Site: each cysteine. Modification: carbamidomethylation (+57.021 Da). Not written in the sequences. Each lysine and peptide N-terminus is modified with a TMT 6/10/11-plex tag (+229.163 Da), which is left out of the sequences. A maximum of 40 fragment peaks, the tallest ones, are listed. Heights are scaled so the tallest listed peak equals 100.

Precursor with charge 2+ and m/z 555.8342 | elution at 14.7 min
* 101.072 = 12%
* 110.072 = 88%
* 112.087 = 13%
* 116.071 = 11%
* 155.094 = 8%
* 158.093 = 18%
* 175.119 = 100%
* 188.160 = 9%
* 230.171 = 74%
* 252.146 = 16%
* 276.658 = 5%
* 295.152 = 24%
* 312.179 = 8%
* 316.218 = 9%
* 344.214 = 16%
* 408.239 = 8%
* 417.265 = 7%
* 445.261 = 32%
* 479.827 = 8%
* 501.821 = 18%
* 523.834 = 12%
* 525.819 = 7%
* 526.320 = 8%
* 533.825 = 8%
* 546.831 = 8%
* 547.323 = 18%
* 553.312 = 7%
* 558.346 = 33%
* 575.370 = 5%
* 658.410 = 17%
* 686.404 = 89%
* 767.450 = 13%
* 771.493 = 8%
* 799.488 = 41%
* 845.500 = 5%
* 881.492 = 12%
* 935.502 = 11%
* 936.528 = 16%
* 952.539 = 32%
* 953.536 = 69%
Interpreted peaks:
175.12 → y1 +R
312.18 → y2 +H
767.45 → y6
344.21 → b1 +N
445.26 → b2 +T
558.35 → b3 +L
686.40 → b4 +Q
799.49 → b5 +L
158.09 → y1-NH3
295.15 → y2-NH3
408.24 → y3-NH3
316.22 → a1
417.27 → a2
658.41 → a4
771.49 → a5
546.83 → precursor-H2O++
547.32 → precursor-NH3++
101.07 → Imm-Q
110.07 → Imm-H
112.09 → Imm-R-NH3
230.17 → intact tag
Potential peptides:
- NTLQLHR, probability 99%
Elemental formula: C45[13C]4H84N15[15N]O13
Theoretical neutral mass: 1109.6508 Da
Intensity explained: 70%
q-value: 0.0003
Protein match: Large ribosomal subunit protein eL15 (RPL15, P61313)

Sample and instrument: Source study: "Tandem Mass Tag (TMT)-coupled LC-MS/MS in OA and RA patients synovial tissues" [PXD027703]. Organism: Homo sapiens. Conditions of this sample: run type: fraction series; material: synovial tissue; mixed groups: rheumatoid arthritis pools and osteoarthritis pools; extract: high pH reversed-phase peptide fraction. The proteins underwent trypsin digestion. Acquired on Q Exactive with HCD.